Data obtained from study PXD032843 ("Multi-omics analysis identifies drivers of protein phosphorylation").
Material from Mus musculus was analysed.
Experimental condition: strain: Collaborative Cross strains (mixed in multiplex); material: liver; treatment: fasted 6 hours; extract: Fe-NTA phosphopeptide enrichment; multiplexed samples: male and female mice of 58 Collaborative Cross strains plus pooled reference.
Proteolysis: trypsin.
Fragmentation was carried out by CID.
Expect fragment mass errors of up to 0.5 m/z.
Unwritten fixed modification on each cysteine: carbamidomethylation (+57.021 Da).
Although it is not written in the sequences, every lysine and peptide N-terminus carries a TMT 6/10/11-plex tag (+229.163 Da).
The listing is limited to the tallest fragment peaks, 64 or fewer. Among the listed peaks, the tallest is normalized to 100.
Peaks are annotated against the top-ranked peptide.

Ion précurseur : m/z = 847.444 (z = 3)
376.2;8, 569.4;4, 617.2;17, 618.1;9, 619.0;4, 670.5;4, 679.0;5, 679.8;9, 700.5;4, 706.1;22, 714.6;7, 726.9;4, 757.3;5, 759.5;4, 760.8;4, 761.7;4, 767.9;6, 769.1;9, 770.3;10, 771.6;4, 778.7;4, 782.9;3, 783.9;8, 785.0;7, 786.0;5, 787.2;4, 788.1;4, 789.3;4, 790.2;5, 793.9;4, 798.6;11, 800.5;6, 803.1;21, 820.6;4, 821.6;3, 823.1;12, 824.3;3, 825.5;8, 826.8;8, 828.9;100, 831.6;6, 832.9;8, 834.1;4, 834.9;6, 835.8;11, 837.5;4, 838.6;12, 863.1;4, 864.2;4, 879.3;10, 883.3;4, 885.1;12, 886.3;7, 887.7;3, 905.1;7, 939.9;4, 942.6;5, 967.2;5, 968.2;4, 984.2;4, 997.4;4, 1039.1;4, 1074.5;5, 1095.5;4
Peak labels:
- 828.9: b13++
- 706.1: b11-H2O++ or b11-NH3++
- 617.2: y4
- 885.1: y6
- 879.3: b14++
- 618.1: y4 M+1
- 679.8: b10++
- 769.1: b5
- 376.2: y1
- 984.2: y7
Potential peptides: {"IPEISIQDMTAQVTS[+79.9663]PSGK": 0.85}
Chemical formula: C101[13C]8H185N24[15N]2O38PS
Theoretical neutral mass: 2539.3011 Da
Intensity explained: 39%
Cleavages seen: 7 of 18
Precursor neutral mass: 2539.310 Da
Order not shown by the fragments: I1-S5, I6-T10, A11-Q12, P16-G18